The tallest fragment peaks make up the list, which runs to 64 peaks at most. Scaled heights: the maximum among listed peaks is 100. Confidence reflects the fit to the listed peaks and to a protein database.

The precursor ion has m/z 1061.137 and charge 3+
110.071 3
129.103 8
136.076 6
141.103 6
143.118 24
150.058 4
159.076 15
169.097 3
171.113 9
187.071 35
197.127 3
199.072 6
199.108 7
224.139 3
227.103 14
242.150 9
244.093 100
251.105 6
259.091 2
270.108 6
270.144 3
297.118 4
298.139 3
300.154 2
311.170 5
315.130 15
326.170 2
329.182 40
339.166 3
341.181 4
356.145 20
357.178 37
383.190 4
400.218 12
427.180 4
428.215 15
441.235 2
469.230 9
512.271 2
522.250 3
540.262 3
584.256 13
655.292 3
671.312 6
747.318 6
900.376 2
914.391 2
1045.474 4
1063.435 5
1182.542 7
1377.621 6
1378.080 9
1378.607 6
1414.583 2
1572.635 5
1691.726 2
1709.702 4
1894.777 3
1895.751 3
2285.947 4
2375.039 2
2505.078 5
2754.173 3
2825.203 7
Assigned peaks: 110.071 is immonium H, 136.076 is immonium Y, 141.103 is int AP-CO, 143.118 is int GI-CO, 150.058 is y1, 159.076 is a2, 169.097 is int AP, 171.113 is int GI, 187.071 is b2, 199.108 is int PE-CO, 227.103 is int PE, 242.150 is int AGI, 244.093 is b3, 251.105 is y2, 259.091 is int EE, 298.139 is int APE, 329.182 is a4, 339.166 is b4-H2O, 356.145 is int PEE, 357.178 is b4, 400.218 is a5, 427.180 is int APEE, 428.215 is b5, 469.230 is int PEEI, 584.256 is int PEEID, 671.312 is y5, 747.318 is int PEEIDY, 900.376 is y7, 1063.435 is y8, 1377.621 is y23(2+), 1414.583 is y11, 1572.635 is y13, 1691.726 is y14-H2O, 1709.702 is y14, 1894.777 is y16, 2285.947 is y19, 2754.173 is y23, 2825.203 is y24
Potential peptides:
  DAGIAPEEIDYINAHGTSTYYNDKYETM, probability 0.99
Modifications: none; Share of listed intensity explained: 80%; Backbone bonds with an ion: 14 of 27; Order not shown by the fragments: D1-A2, P6-I9, D10-I12, N13-A14, G16-T17, S18-Y20, N22-D23, K24-E26

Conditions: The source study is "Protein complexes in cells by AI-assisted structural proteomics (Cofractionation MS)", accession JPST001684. Source organism: Bacillus subtilis subsp. subtilis str. 168. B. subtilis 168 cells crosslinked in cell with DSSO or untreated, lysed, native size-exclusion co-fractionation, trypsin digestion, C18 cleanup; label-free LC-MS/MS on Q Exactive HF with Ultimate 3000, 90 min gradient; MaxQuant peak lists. Experimental condition: strain: 168. Proteolysis: trypsin.